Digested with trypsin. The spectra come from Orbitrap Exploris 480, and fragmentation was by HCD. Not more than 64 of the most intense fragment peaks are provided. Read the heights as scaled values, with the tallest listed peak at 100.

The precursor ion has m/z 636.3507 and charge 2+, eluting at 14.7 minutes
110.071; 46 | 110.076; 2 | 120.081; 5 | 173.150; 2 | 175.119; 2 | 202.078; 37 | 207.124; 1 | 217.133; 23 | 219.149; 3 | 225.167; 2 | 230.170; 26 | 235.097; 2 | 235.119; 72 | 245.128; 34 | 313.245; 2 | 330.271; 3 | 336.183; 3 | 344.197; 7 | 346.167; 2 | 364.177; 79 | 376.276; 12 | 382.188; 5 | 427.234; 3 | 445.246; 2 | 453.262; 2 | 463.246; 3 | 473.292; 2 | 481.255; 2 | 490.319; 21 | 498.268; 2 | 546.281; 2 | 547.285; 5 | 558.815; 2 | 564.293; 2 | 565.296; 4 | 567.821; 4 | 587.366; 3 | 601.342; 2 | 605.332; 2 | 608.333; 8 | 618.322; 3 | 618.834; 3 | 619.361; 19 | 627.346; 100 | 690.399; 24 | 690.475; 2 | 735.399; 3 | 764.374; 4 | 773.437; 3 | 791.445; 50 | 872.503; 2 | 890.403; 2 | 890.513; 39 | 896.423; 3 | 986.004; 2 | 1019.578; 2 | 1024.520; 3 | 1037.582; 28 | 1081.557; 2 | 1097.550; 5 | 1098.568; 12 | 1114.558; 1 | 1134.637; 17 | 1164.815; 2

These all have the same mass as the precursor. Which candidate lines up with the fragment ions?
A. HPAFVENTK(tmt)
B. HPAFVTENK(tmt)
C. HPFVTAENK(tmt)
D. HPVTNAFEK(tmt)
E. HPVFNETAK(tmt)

HPFVTAENK(tmt), listed as C. For the b and y ions, the match counts are 6 for A, 8 for B, 13 for C, 6 for D and 8 for E.

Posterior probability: 0.99
Annotated peaks: 110.07 is imm(H), 120.08 is imm(F), 207.12 is a2, 217.13 is PF-CO internal, 230.17 is whole tag, 235.12 is b2, 245.13 is PF internal, 344.20 is PFV internal, 364.18 is b3-H2O, 376.28 is y1, 382.19 is b3, 445.25 is PFVT internal, 453.26 is a4, 463.25 is b4-H2O, 473.29 is y2-NH3, 481.26 is b4, 490.32 is y2, 558.82 is y8-H2O^2, 564.29 is b5-H2O, 567.82 is y8^2, 619.36 is y3, 627.35 is prec-H2O^2, 690.40 is y4, 764.37 is b7-H2O, 773.44 is y5-H2O, 791.45 is y5, 872.50 is y6-H2O, 890.51 is y6, 896.42 is b8, 1019.58 is y7-H2O, 1037.58 is y7, 1134.64 is y8